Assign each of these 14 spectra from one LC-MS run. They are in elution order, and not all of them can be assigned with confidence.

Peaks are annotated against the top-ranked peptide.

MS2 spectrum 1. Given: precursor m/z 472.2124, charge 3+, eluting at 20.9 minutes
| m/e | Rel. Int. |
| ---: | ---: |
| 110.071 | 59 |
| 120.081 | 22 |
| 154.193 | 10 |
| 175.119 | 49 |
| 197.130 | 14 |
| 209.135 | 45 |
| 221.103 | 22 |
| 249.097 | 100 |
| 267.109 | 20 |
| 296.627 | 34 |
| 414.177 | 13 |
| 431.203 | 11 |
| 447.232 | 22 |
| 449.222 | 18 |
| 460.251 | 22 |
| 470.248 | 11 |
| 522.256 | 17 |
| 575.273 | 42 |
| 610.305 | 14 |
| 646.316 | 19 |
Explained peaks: -
Ranking: unidentified

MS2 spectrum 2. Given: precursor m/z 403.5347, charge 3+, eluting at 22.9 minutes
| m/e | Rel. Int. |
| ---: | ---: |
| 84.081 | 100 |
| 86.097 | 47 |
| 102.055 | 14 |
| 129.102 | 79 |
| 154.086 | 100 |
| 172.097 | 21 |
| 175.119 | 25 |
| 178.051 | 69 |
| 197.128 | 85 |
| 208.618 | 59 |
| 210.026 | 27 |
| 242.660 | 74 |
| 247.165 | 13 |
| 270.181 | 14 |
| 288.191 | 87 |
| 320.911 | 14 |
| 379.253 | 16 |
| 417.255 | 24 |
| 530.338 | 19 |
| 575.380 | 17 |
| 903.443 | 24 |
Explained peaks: -
Ranking: no reliable match

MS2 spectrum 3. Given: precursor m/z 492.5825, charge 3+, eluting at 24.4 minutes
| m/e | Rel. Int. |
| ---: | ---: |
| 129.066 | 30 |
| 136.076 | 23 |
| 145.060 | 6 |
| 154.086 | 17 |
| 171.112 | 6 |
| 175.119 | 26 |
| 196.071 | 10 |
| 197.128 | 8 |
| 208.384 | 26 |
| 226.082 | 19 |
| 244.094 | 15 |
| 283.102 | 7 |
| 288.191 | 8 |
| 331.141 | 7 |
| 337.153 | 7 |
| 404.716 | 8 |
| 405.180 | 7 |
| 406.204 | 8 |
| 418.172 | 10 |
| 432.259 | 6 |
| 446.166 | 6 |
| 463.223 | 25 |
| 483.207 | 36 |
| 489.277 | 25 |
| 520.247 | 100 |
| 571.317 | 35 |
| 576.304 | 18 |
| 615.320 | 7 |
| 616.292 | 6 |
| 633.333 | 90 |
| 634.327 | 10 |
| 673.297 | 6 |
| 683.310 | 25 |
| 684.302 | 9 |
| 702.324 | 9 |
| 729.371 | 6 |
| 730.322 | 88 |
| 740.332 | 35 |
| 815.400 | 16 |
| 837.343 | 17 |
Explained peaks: -
Ranking: none found

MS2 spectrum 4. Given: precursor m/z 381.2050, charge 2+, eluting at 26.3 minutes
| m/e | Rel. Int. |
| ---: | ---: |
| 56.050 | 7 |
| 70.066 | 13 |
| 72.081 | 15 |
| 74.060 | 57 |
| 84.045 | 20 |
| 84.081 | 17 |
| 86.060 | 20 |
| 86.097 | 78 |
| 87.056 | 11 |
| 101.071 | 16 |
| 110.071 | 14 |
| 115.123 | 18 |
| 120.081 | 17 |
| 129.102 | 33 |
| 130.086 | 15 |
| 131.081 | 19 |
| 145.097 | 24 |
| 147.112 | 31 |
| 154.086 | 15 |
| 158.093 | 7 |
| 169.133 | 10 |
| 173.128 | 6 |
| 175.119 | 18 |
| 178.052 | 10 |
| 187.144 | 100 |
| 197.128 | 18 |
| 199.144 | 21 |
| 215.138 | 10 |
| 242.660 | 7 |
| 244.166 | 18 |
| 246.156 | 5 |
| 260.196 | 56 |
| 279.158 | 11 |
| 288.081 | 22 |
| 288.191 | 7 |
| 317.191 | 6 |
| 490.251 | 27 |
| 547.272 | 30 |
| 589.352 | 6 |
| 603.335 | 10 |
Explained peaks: 84.081 is K-NH3 immonium, 86.097 is L/I immonium, 129.102 is y(1)-H2O, 130.086 is y(1)-NH3, 131.081 is a(2), 147.112 is y(1), 244.166 is a(3), 260.196 is y(2), 490.251 is y(4), 603.335 is y(5)
Ranking:
  SALDDLK: leaning, 80%

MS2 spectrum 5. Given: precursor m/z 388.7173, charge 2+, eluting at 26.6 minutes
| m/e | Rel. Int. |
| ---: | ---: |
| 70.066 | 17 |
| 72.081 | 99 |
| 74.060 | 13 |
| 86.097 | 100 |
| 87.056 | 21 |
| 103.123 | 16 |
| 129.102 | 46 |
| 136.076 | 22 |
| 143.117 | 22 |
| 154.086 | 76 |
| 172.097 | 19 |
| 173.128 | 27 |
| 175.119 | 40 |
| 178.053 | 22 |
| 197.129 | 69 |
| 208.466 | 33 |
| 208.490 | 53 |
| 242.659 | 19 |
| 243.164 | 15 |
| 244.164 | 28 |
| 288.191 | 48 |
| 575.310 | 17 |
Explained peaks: -
Ranking: no peptide assigned

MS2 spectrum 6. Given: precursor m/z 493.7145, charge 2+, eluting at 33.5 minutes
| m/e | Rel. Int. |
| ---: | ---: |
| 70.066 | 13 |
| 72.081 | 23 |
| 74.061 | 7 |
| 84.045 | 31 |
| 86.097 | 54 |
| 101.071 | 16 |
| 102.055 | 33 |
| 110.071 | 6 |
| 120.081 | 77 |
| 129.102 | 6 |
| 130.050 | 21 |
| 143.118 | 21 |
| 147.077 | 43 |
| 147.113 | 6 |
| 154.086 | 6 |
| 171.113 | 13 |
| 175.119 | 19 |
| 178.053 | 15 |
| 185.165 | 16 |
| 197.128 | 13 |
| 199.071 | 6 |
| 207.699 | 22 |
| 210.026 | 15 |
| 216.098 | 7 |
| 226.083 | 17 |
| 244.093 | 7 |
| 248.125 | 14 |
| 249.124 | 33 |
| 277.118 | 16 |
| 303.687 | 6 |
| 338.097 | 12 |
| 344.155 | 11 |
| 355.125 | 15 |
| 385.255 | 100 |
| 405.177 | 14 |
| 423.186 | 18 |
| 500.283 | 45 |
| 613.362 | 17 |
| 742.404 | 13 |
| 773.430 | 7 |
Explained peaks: -
Ranking: no reliable match

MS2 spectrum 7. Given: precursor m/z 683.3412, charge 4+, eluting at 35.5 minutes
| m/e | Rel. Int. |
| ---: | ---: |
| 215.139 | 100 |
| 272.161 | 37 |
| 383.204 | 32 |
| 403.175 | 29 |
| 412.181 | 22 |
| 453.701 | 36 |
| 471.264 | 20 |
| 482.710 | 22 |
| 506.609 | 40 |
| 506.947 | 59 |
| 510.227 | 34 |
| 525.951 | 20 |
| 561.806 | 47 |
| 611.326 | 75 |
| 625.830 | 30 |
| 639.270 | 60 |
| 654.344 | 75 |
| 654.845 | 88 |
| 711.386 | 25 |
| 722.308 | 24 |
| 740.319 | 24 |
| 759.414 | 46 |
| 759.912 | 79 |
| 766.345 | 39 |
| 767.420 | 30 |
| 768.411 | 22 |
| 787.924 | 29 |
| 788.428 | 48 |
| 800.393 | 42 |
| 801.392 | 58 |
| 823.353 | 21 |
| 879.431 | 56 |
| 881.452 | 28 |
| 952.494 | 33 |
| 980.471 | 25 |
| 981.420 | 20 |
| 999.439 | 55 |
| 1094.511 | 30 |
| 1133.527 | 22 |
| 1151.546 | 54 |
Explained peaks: 383.204 is b(3)-H2O, 611.326 is b(5)-H2O, 801.392 is y(13)++, 879.431 is b(16)++, 980.471 is y(17)++
Ranking:
  WTIDLAAGTVTEDRLDDRPGEFPR: doubtful, 35%

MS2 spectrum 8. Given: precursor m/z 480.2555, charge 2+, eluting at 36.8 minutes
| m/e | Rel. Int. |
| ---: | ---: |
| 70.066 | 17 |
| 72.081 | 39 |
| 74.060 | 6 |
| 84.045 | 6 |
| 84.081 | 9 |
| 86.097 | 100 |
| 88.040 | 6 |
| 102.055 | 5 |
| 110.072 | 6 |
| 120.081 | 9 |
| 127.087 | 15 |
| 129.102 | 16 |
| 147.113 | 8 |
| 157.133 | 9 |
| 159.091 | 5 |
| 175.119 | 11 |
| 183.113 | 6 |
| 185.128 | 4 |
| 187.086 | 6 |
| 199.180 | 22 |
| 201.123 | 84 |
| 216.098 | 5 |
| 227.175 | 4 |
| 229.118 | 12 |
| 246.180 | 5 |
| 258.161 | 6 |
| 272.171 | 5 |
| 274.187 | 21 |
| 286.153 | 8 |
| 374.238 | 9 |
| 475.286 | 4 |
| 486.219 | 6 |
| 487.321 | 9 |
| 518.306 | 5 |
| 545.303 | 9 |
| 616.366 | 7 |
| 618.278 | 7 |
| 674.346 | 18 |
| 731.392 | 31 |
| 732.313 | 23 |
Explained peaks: 72.081 is V immonium, 84.045 is E-H2O immonium, 84.081 is K-NH3 immonium, 86.097 is L/I immonium, 88.040 is a(1), 102.055 is E immonium, 129.102 is y(1)-H2O, 147.113 is y(1), 201.123 is a(2), 229.118 is b(2), 246.180 is y(2), 374.238 is y(4), 487.321 is y(5), 616.366 is y(6), 731.392 is y(7)
Ranking:
  DLDELGAVK: fairly confident, 95%
Elemental formula: C41H70N10O16
Precursor error: -0.7 ppm
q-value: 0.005
From protein: Arginine repressor (argR, A0A9R0UBF4)

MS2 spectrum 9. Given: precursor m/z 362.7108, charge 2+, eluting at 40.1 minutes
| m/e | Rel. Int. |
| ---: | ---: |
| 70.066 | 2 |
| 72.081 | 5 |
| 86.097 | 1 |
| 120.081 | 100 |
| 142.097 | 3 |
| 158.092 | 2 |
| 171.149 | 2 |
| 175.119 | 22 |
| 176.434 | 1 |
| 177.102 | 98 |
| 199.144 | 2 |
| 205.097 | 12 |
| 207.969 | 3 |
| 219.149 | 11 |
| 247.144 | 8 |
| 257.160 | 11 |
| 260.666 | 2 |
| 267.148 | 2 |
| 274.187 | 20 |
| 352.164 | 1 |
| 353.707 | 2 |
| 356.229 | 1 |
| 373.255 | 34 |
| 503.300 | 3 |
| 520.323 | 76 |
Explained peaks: -
Ranking: no confident match

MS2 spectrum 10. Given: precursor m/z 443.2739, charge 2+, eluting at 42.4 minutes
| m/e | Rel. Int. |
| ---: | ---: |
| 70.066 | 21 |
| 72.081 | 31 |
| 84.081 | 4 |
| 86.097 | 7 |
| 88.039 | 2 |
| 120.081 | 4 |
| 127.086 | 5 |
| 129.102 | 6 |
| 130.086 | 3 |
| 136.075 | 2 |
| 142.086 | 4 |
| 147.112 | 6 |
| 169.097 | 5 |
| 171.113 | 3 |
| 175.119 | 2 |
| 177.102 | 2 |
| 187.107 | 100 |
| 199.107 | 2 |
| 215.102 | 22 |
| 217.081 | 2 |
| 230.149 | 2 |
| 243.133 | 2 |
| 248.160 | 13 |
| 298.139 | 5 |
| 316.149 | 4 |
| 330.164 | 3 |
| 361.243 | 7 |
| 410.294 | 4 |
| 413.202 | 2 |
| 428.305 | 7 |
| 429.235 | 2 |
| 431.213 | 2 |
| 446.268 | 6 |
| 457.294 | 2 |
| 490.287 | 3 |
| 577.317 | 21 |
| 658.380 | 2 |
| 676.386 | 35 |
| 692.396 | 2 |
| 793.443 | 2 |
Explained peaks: -
Ranking: not identified

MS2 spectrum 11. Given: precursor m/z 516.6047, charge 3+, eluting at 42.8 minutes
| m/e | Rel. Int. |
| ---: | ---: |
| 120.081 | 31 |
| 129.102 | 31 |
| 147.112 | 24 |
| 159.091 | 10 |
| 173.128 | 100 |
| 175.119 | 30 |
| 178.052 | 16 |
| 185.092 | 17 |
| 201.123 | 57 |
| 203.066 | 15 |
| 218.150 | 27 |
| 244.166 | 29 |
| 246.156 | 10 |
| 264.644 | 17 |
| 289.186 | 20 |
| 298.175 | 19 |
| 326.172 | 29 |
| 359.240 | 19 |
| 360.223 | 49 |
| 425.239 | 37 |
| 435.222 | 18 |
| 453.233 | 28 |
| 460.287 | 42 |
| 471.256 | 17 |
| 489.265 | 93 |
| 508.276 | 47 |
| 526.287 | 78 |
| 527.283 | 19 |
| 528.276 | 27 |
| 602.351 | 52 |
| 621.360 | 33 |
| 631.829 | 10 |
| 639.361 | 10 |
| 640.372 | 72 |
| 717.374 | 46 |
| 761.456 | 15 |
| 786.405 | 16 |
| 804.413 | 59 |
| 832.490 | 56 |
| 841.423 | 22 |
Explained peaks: -
Ranking: unidentified

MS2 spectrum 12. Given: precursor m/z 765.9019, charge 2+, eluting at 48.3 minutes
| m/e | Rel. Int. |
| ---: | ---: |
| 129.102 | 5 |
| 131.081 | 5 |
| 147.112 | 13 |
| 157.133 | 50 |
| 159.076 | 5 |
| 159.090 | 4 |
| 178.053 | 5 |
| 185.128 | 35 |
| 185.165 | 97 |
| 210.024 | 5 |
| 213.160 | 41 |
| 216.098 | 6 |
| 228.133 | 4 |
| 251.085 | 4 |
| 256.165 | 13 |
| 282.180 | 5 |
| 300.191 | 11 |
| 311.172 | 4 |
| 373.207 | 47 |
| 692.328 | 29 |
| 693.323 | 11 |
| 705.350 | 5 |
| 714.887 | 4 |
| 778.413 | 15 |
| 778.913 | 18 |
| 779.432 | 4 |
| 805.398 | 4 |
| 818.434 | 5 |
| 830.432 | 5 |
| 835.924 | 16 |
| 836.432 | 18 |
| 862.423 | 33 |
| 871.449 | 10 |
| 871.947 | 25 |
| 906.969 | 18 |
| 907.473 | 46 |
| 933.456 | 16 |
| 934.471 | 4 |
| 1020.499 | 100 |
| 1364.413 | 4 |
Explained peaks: -
Ranking: no confident match

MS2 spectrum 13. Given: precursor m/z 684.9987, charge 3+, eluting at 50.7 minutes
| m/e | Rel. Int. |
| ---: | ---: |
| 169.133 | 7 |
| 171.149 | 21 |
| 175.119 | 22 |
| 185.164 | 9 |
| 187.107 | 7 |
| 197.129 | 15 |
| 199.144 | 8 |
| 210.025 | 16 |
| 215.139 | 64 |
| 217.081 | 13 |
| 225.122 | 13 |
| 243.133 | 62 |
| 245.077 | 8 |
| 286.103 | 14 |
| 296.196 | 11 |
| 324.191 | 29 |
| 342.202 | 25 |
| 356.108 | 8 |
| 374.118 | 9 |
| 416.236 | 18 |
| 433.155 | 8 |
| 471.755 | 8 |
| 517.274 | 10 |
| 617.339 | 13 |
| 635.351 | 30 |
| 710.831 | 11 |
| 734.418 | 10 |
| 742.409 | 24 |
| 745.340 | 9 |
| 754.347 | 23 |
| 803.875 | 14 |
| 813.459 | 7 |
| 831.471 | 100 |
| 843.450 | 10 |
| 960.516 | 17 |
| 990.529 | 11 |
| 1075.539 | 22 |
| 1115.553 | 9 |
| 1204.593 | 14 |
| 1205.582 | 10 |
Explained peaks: -
Ranking: no peptide assigned

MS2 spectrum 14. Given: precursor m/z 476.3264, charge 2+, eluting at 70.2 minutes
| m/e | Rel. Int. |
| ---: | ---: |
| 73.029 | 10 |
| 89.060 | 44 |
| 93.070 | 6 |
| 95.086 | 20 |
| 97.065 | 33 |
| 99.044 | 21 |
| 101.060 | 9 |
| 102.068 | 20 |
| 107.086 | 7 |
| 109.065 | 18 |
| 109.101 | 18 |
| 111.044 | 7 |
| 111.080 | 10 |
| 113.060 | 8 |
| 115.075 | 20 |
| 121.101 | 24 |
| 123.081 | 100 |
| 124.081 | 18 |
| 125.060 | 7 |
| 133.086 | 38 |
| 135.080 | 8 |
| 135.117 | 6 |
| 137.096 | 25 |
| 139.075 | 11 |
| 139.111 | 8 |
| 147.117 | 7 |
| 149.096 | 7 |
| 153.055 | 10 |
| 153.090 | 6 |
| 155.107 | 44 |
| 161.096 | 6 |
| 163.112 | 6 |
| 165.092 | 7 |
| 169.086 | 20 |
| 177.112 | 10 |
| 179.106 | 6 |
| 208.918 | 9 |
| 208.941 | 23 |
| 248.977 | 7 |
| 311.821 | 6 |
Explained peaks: -
Ranking: no reliable match

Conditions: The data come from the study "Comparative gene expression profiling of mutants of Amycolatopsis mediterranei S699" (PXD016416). organism=Amycolatopsis mediterranei S699. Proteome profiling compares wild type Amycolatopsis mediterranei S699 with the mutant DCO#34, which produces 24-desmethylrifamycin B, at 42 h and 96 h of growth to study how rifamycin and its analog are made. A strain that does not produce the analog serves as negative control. Conditions of this sample: material: cells. Cleavage enzyme: trypsin. The instrument was Q Exactive.